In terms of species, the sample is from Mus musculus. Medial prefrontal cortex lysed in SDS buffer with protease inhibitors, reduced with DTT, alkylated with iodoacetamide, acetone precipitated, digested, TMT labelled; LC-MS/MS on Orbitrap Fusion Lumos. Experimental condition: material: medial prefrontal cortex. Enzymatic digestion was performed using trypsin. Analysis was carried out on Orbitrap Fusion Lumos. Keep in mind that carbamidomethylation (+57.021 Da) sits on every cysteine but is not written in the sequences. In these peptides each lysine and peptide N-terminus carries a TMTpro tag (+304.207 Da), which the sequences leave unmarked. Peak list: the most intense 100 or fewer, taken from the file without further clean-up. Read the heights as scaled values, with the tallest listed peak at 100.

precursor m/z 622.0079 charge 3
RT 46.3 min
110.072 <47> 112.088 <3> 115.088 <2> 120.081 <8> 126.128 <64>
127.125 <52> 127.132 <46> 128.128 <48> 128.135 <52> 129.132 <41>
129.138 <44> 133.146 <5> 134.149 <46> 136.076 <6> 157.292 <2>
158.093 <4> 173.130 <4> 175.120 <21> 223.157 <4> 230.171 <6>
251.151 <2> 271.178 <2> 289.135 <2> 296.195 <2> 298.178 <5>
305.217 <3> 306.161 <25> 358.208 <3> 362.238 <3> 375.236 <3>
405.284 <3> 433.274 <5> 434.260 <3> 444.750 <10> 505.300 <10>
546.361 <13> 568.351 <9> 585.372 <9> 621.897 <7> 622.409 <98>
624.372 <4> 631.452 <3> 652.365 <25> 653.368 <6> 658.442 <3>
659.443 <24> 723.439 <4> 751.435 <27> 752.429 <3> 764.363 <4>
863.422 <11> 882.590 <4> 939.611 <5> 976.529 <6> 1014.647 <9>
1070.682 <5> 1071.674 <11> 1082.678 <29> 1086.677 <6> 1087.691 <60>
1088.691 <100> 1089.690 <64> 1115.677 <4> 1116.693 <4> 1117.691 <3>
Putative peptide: EAFVHIVTLEDMR
Confidence in the match: secure
Modified residues: only the fixed ones | Precursor error: +7.2 ppm | Matched intensity: 53%
Peak annotations: y1 175.120; y2 306.161; y6 764.363; b1 434.260; b2 505.300; b3 652.365; b4 751.435; b5++ 444.750; y1-NH3 158.093; y2-NH3 289.135; a3 624.372; a4 723.439; immonium H 110.072; immonium R-NH3 112.088; immonium F 120.081; whole tag 305.217; reporter 126.128; reporter 127.125; reporter 127.132; reporter 128.128; reporter 128.135; reporter 129.132; reporter 129.138; reporter 133.146; reporter 134.149; b3 isotope 653.368